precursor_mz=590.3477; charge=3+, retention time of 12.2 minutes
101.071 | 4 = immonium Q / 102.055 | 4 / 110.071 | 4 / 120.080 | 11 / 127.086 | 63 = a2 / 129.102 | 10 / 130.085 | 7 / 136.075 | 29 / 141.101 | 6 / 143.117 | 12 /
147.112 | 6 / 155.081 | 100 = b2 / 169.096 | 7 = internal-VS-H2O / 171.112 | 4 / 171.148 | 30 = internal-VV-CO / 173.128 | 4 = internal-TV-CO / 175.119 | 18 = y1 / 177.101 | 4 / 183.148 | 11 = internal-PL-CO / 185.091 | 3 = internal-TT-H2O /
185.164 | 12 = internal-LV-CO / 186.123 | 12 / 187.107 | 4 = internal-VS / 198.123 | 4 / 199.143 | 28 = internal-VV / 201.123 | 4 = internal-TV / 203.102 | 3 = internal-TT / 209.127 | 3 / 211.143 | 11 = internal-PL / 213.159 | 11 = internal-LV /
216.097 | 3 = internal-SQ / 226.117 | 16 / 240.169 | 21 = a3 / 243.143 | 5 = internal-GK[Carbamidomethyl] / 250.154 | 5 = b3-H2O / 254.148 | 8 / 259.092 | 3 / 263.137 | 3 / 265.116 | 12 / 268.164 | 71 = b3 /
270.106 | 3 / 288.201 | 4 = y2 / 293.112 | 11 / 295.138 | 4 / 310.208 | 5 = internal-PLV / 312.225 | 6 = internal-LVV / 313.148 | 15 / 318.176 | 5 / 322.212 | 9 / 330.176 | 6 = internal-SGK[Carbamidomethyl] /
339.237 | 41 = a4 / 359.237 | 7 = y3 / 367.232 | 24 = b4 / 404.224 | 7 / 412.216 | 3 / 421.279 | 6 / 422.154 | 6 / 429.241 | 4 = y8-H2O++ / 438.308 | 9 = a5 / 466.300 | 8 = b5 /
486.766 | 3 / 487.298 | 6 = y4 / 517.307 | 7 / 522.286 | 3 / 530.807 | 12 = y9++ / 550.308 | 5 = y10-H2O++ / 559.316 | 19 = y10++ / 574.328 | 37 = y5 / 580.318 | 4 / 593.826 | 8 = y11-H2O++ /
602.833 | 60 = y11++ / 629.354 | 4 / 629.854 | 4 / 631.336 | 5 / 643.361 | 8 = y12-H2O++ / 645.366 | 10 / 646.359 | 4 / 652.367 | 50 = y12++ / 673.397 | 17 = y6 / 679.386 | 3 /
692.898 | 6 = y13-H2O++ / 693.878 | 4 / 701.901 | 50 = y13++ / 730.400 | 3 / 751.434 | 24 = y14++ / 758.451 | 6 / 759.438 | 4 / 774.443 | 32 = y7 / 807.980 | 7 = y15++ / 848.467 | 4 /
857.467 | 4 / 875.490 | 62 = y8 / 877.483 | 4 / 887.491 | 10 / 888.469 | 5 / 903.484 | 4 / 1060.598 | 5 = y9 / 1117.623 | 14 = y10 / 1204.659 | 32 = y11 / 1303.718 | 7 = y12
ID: GPLVVVSGK[Carbamidomethyl]TTVSQALR (prob. 90%)
Precursor error: +0.3 ppm
Explained intensity: 75%
Source protein: Large ribosomal subunit protein uL4 (rpl4, Q54Z69)
Taxon: Dictyostelium discoideum
Neutral mass: 1768.021 Da

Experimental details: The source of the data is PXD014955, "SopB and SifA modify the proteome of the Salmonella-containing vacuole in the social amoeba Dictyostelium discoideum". The study covers Dictyostelium discoideum and Salmonella enterica subsp. enterica serovar Typhimurium str. 14028S. Recorded for this sample: fraction: gel slice 6. Digestion: trypsin. Instrument used: Q Exactive. Fragmentation used: HCD.